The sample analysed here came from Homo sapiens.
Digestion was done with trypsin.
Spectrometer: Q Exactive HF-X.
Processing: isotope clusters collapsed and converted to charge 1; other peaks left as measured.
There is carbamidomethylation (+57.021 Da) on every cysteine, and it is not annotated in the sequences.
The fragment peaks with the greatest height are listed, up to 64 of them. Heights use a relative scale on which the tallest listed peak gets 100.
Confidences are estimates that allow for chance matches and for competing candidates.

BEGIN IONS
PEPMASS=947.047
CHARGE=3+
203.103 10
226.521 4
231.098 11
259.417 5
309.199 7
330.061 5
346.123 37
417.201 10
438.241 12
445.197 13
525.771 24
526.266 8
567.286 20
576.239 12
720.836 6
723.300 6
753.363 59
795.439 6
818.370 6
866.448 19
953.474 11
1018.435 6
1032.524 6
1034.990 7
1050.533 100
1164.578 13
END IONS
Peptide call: TEDVMFIS[Phospho]DNES[Phospho]FNPSLWEEQR[Label:13C(6)] [almost certain, 99%]
Modified residues: phosphorylation on S8, phosphorylation on S12 and a heavy SILAC label on R22
Chemical formula: C110[13C]6H171N29O48P2S
Calculated mass: 2838.1229 Da
Intensity explained: 89%
Bond coverage: 13 of 21
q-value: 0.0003
Measured neutral mass: 2838.119 Da
Order not shown by the fragments: T1-E2, I7-F13, Q21-R22
Identified fragments: 203.10 is a(2), 231.10 is b(2), 309.20 is y(2), 346.12 is b(3), 417.20 is a(4), 438.24 is y(3), 445.20 is b(4), 525.77 is y(8)^2, 567.29 is y(4), 576.24 is b(5), 723.30 is b(6), 753.36 is y(5), 818.37 is b(7)-H2O, 866.45 is y(6), 953.47 is y(7), 1032.52 is y(8)-H2O, 1050.53 is y(8), 1164.58 is y(9)